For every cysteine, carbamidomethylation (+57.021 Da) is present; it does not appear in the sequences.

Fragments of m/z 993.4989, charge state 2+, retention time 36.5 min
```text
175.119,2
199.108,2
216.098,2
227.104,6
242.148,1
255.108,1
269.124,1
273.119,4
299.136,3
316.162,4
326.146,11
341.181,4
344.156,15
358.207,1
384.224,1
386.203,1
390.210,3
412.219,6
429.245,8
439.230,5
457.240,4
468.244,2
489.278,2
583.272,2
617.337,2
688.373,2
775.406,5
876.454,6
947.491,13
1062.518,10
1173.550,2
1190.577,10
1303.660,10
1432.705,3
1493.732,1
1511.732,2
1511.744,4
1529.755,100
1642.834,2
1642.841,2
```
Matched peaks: 175.119 y1 +R, 390.210 y4 +SGA, 489.278 y5 +V, 617.337 y6 +Q, 688.373 y7 +A, 775.406 y8 +S, 876.454 y9 +T, 947.491 y10 +A, 1062.518 y11 +D, 1190.577 y12 +Q, 1303.660 y13 +L, 1432.705 y14 +E, 1529.755 y15 +P, 1642.841 y16 +I, 216.098 b3 +AGS, 273.119 b4 +G, 344.156 b5 +A, 457.240 b6 +I, 1173.550 y12-NH3, 1511.744 y15-H2O, 255.108 b4-H2O, 326.146 b5-H2O, 439.230 b6-H2O, 316.162 a5, 429.245 a6, 199.108 internal-PE-CO, 227.104 internal-PE, 242.148 internal-LQ, 386.203 internal-SAQV, 468.244 internal-PELQ, 583.272 internal-PELQD
Possible peptides:
1. AGSGAIPELQDATSAQVSGAR - firm, 99%
Elemental formula: C81H136N26O32; Theoretical neutral mass: 1984.9814 Da; Explained intensity: 92%; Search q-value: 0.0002; Protein match: Uncharacterized protein (LOC112281944, A9RJU4); Protein positions: 142-162; Residues whose order the peaks leave open: A1-S3, S18-A20

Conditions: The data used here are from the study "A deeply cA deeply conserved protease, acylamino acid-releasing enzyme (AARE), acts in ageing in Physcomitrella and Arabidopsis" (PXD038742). The study examines the role of acylamino acid-releasing enzymes (AARE), proteases acting on oxidized proteins, in plant ageing in the moss Physcomitrella and in Arabidopsis. Proteomics here covers immunoprecipitations of Citrine-tagged PpAARE isoforms from Physcomitrella protonema to identify the tagged protein and its interaction partners, including other AARE isoforms. Conditions of this sample: organism: Physcomitrella patens. Digestion enzyme: trypsin. Instrument of acquisition: Q Exactive.